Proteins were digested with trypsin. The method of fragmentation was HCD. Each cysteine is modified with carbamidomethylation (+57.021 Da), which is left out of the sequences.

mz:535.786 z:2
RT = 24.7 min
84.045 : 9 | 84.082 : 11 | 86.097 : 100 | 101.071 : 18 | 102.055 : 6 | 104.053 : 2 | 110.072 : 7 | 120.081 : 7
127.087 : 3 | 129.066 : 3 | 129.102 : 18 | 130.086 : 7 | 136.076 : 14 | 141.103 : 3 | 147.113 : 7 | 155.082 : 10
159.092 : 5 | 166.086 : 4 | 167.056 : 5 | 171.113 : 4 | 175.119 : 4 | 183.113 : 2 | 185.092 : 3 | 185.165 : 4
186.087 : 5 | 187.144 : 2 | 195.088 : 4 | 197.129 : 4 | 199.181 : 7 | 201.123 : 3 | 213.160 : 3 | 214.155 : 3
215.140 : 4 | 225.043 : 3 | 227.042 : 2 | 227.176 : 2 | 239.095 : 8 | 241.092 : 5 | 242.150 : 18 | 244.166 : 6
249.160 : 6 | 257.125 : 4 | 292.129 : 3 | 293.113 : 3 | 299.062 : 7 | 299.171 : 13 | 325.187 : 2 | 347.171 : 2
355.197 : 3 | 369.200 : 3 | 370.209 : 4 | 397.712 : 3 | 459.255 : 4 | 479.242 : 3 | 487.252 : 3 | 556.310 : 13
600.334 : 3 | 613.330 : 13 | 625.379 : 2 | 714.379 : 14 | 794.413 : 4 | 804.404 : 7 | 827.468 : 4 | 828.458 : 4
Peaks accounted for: 147.113 y1 +K, 244.166 y2 +P, 487.252 y4 +DQ, 600.334 y5 +L, 369.200 y6++ +H, 794.413 y7 +G, 397.712 y7++, 479.242 y8++ +Y, 129.102 y1-H2O, 130.086 y1-NH3, 355.197 y3-NH3, 249.160 a2, 84.045 Imm-Q-NH3, 84.082 Imm-K-NH3, 86.097 Imm-L/I, 101.071 Imm-Q, 110.072 Imm-H, 136.076 Imm-Y
Leading candidate: LYGHLDQPK (0.95)
Theoretical neutral mass: 1069.5556 Da
Explained intensity: 49%
Cleavages seen: 7 of 8
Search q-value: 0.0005
Measured neutral mass: 1069.557 Da
Cleavage: one end was not made by the enzyme